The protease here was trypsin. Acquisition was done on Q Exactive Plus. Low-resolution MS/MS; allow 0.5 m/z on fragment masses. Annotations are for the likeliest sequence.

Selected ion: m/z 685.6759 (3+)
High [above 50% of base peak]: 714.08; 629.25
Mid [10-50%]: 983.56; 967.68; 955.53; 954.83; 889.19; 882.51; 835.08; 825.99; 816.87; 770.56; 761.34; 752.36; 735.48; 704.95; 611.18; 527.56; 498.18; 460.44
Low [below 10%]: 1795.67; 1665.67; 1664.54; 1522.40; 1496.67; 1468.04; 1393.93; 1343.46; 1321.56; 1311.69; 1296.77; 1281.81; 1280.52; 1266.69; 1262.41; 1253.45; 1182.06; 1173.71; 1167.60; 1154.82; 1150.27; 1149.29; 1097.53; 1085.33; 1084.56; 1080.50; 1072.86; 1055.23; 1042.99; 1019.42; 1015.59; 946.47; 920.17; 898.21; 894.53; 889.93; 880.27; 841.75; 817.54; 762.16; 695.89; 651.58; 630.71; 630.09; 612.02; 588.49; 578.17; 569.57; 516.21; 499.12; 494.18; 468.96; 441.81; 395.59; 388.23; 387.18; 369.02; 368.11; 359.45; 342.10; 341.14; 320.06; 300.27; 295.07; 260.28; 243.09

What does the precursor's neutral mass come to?
The neutral mass is 2054.006 Da, from (m/z − 1.00728) × 3.

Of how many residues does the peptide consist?
Length: 18 residues.

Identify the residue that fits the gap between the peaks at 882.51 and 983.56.
The residue matching the gap of 101.05 is threonine (T), residue mass 101.05.

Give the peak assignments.
y2 +IK at 260.28; y4 +SL at 460.44; y5 +Q at 588.49; y6 +M[+15.9949] at 735.48; y7 +F at 882.51; y7^2+ at 441.81; y8 +T at 983.56; y9 +T at 1084.56; y12^2+ +PNM at 714.08; y13^2+ +I at 770.56; y14^2+ +E at 835.08; y16^2+ +GL at 920.17; b4 at 387.18; b5 +E at 516.21; b6 +I at 629.25; b11 at 1173.71; b15^2+ at 841.75; b16^2+ +L at 898.21; b17^2+ +I at 954.83; y12-H2O^2+ at 704.95; y13-H2O^2+ at 761.34; y14-H2O^2+ at 825.99; b5-H2O at 498.18; b5-H2O iso1 at 499.12; b6 iso1 at 630.09

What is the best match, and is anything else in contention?
ESGLEIPNMTTFM[+15.9949]QSLIK (confidence 0.99)

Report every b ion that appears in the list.
b4, b5, b6, b11, b15, b16 and b17.

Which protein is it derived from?
Repressor Rok (rok, O34857), residues 147 to 164.